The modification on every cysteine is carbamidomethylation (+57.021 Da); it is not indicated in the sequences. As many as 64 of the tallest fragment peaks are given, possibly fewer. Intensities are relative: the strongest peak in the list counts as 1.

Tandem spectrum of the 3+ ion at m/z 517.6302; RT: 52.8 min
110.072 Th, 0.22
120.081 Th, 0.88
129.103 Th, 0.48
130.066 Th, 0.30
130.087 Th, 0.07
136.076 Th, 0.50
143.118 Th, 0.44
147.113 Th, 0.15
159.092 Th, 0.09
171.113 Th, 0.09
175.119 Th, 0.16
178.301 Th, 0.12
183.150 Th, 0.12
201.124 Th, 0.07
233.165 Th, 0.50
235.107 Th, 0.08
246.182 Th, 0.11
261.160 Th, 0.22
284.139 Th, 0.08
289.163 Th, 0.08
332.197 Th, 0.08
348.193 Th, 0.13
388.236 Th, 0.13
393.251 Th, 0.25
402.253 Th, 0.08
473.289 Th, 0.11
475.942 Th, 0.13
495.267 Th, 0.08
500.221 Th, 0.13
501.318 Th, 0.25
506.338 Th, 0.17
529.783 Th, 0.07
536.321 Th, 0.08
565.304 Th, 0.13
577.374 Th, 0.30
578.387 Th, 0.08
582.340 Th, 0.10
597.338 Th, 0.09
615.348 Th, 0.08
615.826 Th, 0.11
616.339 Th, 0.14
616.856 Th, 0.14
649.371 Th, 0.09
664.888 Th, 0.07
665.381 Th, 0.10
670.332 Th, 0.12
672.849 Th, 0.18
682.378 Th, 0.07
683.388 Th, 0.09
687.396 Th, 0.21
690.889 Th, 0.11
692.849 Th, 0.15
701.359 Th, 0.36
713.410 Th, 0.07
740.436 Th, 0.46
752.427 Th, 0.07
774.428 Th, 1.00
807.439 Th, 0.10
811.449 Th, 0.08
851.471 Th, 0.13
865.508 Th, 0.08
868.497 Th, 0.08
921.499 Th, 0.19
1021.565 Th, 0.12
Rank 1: GLKPWTQYAIFVK
Confidence in the match: 99%
PTMs: none; Chemical formula: C77H115N17O17; Calculated monoisotopic mass: 1549.8657 Da; Mass error: +2.0 ppm; Intensity explained: 43%; Protein's organism: Homo sapiens; Observed mass: 1549.869 Da; Order taken from the database: G1-L2, K3-W5
Peak annotations: [(120.081, "immonium F"), (129.103, "y1-H2O"), (130.087, "y1-NH3"), (136.076, "immonium Y"), (143.118, "a2"), (147.113, "y1"), (159.092, "immonium W"), (171.113, "b2"), (246.182, "y2"), (332.197, "internal AIF"), (348.193, "internal YAI"), (393.251, "y3"), (506.338, "y4"), (577.374, "y5"), (582.340, "b5"), (665.381, "b6-H2O"), (682.378, "y11-NH3²⁺"), (683.388, "b6"), (690.889, "y11²⁺"), (740.436, "y6"), (811.449, "b7"), (851.471, "y7-NH3"), (868.497, "y7")]

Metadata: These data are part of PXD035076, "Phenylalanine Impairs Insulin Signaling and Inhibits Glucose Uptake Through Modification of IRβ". Organism(s): Homo sapiens. Sample details: strain: HepG2; material: cells; genotype: ectopic expression of FLAG-tagged insulin receptor; extract: anti-FLAG immunoprecipitation of insulin receptor, on-bead trypsin digest. Cleavage enzyme: trypsin. Acquisition: HCD on Orbitrap Fusion Lumos.